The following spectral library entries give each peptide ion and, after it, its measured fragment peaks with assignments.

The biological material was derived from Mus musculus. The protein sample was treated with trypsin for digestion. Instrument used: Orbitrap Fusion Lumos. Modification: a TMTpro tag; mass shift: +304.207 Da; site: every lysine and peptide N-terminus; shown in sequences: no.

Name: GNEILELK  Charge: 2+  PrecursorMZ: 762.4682
1368.668 | 10 / 1363.784 | 38 /
1362.781 | 12 / 1350.777 | 14 /
1348.769 | 8 / 1346.757 | 10 /
1294.759 | 11 / 1292.728 | 7 /
1162.707 | 6 = y7 / 1106.526 | 8 /
1073.616 | 22 = b7 / 960.532 | 43 = b6 /
959.460 | 8 / 924.520 | 5 /
919.616 | 9 = y5 / 867.492 | 5 /
831.488 | 26 = b5 / 806.533 | 17 = y4 /
744.496 | 6 / 718.406 | 39 = b4 /
704.424 | 5 / 693.450 | 15 = y3 /
690.412 | 13 = a4 / 663.329 | 7 /
657.339 | 10 / 652.397 | 8 /
633.397 | 5 / 631.417 | 5 /
622.384 | 5 / 605.323 | 40 = b3 /
577.326 | 9 = a3 / 566.175 | 5 /
565.366 | 9 / 564.404 | 32 = y2 /
548.374 | 6 / 517.368 | 9 /
508.343 | 9 / 476.278 | 9 = b2 /
451.320 | 100 = y1 / 420.240 | 5 /
418.298 | 26 / 406.264 | 5 /
404.283 | 17 / 392.247 | 5 /
390.304 | 13 / 388.288 | 21 /
376.290 | 7 / 376.252 | 9 /
362.236 | 10 = b1 / 323.226 | 9 /
319.194 | 8 / 305.214 | 50 = intact tag /
288.203 | 5 / 248.194 | 5 /
233.180 | 21 / 232.177 | 10 /
230.170 | 61 / 222.157 | 7 /
187.926 | 5 / 179.170 | 5 /
175.120 | 26 / 136.075 | 7 /
120.081 | 8 / 110.071 | 9
Posterior probability: 99%

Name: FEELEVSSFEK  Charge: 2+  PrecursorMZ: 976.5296
1934.047 | 23 / 1853.678 | 6 /
1793.938 | 9 / 1790.906 | 13 /
1778.940 | 8 / 1773.902 | 7 /
1722.876 | 8 / 1647.833 | 6 /
1586.996 | 6 / 1501.749 | 17 = b10 /
1500.769 | 10 = y10 / 1373.695 | 6 /
1354.683 | 14 = b9-H2O / 1242.692 | 10 = y8 /
1207.616 | 6 = b8-H2O / 1162.644 | 6 /
1138.594 | 18 = b7 / 1129.612 | 16 = y7 /
1120.583 | 9 = b7-H2O / 1111.599 | 8 = y7-H2O /
1051.562 | 45 = b6 / 1023.572 | 9 = a6 /
1000.561 | 25 = y6 / 952.496 | 100 = b5 /
920.504 | 8 / 901.496 | 46 = y5 /
823.453 | 41 = b4 / 814.464 | 27 = y4 /
727.429 | 16 = y3 / 721.374 | 12 /
720.870 | 6 / 718.476 | 6 /
710.368 | 58 = b3 / 687.398 | 6 /
682.371 | 12 = a3 / 660.406 | 6 /
622.388 | 18 / 614.326 | 7 /
581.326 | 31 = b2 / 580.362 | 16 = y2 /
553.332 | 8 = a2 / 509.786 | 7 /
475.321 | 10 / 452.283 | 34 = b1 /
451.320 | 59 = y1 / 424.288 | 18 = a1 /
416.741 | 6 / 411.255 | 5 /
411.119 | 6 / 388.288 | 16 /
376.252 | 10 / 341.146 | 6 /
323.225 | 13 / 319.194 | 12 /
317.178 | 7 / 305.214 | 45 = intact tag /
303.177 | 19 / 300.565 | 5 /
275.139 | 5 / 232.177 | 13 /
230.170 | 44 / 175.119 | 12 /
173.150 | 6 / 120.081 | 6 = imm. F
Posterior probability: 99%